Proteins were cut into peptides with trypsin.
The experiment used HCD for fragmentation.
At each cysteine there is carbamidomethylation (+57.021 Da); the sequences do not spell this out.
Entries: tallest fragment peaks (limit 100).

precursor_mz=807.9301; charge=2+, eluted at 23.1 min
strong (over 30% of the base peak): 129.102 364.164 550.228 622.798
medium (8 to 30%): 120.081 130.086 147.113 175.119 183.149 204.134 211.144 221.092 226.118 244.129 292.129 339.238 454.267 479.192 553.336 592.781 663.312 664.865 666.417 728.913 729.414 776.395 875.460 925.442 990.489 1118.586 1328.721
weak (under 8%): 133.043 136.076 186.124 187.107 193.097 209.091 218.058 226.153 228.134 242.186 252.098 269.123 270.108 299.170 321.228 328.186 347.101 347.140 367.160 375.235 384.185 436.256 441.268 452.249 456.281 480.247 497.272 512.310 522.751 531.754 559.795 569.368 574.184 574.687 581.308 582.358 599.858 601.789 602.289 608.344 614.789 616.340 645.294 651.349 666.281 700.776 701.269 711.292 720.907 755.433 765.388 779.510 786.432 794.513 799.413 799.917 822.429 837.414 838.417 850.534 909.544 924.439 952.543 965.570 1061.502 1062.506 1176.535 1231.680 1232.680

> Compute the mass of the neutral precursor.
1613.846 Da, i.e. (m/z − 1.00728) × 2.

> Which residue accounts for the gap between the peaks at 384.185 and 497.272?
The match is leucine or isoleucine (L/I): gap 113.087, residue mass 113.084.

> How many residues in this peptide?
14 amino acid residues.

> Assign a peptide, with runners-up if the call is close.
[Carbamyl]-DKPLKDVIIADCGK, 99%

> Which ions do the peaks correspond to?
  129.102 y1-H2O
  130.086 y1-NH3
  133.043 imm(C(cam))
  147.113 y1
  186.124 y2-H2O
  187.107 y2-NH3
  204.134 y2
  269.123 b2-H2O
  270.108 b2-NH3
  328.186 internal DVI
  339.238 internal KPL
  347.101 internal ADC
  347.140 y3-NH3
  364.164 y3
  367.160 b3-NH3
  384.185 b3
  441.268 internal DVII
  454.267 internal PLKD
  456.281 internal LKDV
  479.192 y4
  480.247 b4-NH3
  497.272 b4
  550.228 y5
  553.336 internal PLKDV
  559.795 y10 2+
  608.344 b5-NH3
  616.340 y11 2+
  663.312 y6
  664.865 y12 2+
  666.417 internal PLKDVI
  728.913 y13 2+
  729.414 y13 2+ isotope
  776.395 y7
  799.413 parent-NH3 2+
  799.917 parent-NH3 2+ isotope
  822.429 b7-NH3
  875.460 y8
  952.543 b8
  990.489 y9
  1118.586 y10
  1231.680 y11
  1232.680 y11 isotope
  1328.721 y12